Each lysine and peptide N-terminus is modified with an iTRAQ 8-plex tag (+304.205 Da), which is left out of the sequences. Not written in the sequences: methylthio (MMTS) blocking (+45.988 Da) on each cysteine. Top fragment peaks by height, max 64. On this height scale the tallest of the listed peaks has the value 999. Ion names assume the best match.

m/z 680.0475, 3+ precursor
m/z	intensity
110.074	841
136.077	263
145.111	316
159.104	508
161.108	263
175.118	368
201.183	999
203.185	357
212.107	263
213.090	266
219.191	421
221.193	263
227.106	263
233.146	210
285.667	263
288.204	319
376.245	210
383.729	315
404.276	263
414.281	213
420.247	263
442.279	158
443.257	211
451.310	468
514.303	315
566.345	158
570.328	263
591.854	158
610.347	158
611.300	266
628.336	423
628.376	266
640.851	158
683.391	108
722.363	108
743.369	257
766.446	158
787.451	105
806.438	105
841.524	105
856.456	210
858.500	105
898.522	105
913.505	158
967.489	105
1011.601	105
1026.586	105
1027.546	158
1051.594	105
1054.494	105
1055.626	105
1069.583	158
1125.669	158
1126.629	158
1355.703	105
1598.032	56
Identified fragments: y1+ +R = 175.12, y2+ +L = 288.20, y4+ +PE = 514.30, y5+ +N = 628.34, y6+ +D = 743.37, y7+ +L = 856.46, y12+ = 1355.70, b1+ +H = 442.28, b2+ +Q = 570.33, b2++ = 285.67, b5+ +LTE = 913.51, b7+ +VG = 1069.58, b8++ +L = 591.85, b4-H2O+ = 766.45, b4-H2O++ = 383.73, b7-H2O+ = 1051.59, a1+ = 414.28, imm. H = 110.07
Interpretation: HQLTEVGLLDNPELR [almost certain]
Elemental formula: C82[13C]7H148N25[15N]O28
Monoisotopic mass: 2037.1162 Da
Precursor mass error: +2.2 ppm
Intensity explained: 36%
Bond coverage: 11 of 14
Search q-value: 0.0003
Precursor neutral mass: 2037.121 Da

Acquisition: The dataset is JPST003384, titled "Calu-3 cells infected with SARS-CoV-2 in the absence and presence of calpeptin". Material from Homo sapiens was analysed. The sample: strain: Calu-3; material: cells. Protease: trypsin. Acquisition was done on TripleTOF 5600.